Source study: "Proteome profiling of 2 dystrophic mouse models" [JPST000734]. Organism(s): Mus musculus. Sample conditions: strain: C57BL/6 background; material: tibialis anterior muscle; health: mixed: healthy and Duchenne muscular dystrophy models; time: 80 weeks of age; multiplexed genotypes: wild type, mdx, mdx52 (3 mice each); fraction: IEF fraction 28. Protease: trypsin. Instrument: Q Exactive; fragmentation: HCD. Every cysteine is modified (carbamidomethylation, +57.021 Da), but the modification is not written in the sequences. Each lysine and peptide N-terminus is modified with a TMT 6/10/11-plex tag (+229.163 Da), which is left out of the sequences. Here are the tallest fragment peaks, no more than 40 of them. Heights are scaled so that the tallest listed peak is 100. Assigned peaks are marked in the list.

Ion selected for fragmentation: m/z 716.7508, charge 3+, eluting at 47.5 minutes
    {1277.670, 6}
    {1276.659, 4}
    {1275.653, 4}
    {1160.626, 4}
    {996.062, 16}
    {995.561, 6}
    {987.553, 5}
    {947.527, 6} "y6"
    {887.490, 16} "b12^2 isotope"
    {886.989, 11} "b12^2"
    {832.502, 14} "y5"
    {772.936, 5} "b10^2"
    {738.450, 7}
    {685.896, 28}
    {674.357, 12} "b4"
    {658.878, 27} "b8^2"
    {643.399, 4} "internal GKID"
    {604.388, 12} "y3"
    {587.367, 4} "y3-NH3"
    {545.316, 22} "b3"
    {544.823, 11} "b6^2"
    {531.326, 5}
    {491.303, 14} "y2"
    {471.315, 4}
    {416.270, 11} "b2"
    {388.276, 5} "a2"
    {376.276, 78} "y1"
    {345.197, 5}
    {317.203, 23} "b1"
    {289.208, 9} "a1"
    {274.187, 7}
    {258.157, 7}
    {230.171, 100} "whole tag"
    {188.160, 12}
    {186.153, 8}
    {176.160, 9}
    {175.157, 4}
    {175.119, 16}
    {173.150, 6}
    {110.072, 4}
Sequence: SVEEGKIDDILDK [99%]
Modifications: only the fixed ones; Error: +0.5 ppm; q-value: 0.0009; Neutral mass: 2147.231 Da; Order not fixed by the main ion series: G5-K6, D9-I10